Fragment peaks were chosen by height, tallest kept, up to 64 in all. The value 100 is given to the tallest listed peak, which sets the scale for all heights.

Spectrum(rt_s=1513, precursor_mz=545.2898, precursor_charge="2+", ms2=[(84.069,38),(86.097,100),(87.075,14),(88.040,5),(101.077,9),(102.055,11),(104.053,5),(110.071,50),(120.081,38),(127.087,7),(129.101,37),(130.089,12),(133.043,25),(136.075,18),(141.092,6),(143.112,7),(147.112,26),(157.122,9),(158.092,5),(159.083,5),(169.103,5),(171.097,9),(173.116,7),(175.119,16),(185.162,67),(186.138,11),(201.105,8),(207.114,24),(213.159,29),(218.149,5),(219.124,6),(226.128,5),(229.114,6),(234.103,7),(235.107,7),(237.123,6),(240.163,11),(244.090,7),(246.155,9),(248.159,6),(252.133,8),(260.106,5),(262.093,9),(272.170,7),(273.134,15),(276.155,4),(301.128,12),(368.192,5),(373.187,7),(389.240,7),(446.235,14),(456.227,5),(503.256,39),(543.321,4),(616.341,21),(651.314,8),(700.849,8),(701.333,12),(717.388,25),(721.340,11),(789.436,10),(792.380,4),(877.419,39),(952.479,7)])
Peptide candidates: {"IVC[Carbamidomethyl]TLGPSSR": "99%"}
PTMs: carbamidomethylation on C3
Chemical formula: C45H80N14O15S
Calculated mass: 1088.5648 Da
Error: +0.2 ppm
Intensity explained: 41%
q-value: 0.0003
Neutral mass: 1088.565 Da
Stretches of unproven order: I1-V2, P7-S9
Identified fragments: 86.097 is imm(L/I) | 133.043 is imm(C(cam)) | 158.092 is y1-NH3+ | 175.119 is y1+ | 185.162 is a2+ | 213.159 is b2+ | 252.133 is y5++ | 373.187 is b3+ | 446.235 is y4+ | 456.227 is b4-H2O+ | 503.256 is y5+ | 616.341 is y6+ | 717.388 is y7+ | 877.419 is y8+

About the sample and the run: The material is from Musa AAB Group. Fruit pulp proteomes of two plantain banana cultivars were followed from bunch emergence to maturity to study starch and sugar synthesis and breakdown. Five plants per cultivar were sampled repeatedly, one fruit per plant, at successive weeks after bunch emergence (6 to 12 weeks analysed by proteomics), combined with metabolite quantification and flux modelling. Recorded for this sample: material: fruit pulp; extract: phenol extraction, ammonium acetate precipitation, tryptic digest. Enzymatic digestion was performed using trypsin. The instrument used was Q Exactive.